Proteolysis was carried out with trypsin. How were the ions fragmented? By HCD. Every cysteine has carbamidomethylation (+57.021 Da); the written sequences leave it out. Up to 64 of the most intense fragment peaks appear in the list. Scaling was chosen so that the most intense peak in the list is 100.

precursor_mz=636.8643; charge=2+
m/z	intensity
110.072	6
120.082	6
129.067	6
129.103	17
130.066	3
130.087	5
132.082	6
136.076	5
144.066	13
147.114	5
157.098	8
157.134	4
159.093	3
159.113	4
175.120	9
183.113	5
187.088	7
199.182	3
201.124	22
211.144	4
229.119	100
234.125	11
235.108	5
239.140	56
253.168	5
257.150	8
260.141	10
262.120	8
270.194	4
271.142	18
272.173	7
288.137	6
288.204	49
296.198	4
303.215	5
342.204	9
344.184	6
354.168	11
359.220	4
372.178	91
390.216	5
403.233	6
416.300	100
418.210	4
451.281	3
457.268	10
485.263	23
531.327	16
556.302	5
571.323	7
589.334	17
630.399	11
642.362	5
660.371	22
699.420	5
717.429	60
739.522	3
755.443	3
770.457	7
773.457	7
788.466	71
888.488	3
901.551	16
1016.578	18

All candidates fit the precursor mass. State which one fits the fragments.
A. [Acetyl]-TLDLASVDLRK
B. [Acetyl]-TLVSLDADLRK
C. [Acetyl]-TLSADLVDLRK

The answer is A, [Acetyl]-TLDLASVDLRK.

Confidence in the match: 99%
Marked peaks:
129.103  y1-18
130.087  y1-17
144.066  b1
147.114  y1
201.124  int LD-28
229.119  int LD
239.140  b2-18
257.150  b2
270.194  int LR
303.215  y2
342.204  int LDL
344.184  a3
354.168  b3-18
359.220  y6^2
372.178  b3
416.300  y3
451.281  y8^2
457.268  a4
485.263  b4
531.327  y4
556.302  b5
630.399  y5
699.420  y6-18
717.429  y6
770.457  y7-18
788.466  y7
901.551  y8
1016.578  y9